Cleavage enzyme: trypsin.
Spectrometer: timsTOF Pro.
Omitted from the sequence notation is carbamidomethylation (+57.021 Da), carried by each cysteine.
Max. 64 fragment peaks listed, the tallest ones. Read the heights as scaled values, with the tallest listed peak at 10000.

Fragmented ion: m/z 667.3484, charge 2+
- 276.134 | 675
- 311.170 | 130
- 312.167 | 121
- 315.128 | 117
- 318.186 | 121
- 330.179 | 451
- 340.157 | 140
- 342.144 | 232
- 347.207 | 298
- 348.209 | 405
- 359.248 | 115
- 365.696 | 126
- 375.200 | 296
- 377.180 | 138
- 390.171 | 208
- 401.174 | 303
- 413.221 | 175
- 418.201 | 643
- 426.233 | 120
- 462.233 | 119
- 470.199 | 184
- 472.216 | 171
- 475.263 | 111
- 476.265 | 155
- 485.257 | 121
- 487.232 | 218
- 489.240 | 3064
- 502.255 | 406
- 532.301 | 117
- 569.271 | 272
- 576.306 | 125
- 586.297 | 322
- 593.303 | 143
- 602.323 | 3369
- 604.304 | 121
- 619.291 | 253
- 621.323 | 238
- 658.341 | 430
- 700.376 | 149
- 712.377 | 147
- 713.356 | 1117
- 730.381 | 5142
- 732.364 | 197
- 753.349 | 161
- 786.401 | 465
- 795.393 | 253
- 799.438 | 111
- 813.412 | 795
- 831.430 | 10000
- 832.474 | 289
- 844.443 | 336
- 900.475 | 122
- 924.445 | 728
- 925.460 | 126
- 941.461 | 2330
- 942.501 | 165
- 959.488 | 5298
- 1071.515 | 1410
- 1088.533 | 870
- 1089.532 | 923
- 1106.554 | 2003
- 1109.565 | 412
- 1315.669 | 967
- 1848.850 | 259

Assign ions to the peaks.
int. FQ = 276.134; int. ANE = 315.128; a4 = 347.207; y6++ = 365.696; b4 = 375.200; int. FQT = 377.180; y3-NH3 = 401.174; y3 = 418.201; y4-NH3 = 472.216; y4 = 489.240; b6-H2O = 586.297; y5 = 602.323; b6 = 604.304; precursor-H2O++ = 658.341; y6-H2O = 712.377; y6-NH3 = 713.356; y6 = 730.381; b7 = 732.364; y7-H2O = 813.412; y7 = 831.430; y8 = 959.488; y9-H2O = 1088.533; y9-NH3 = 1089.532; y9 = 1106.554

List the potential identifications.
GGLFQTQIANER
Confidence: 0.99
Next best: -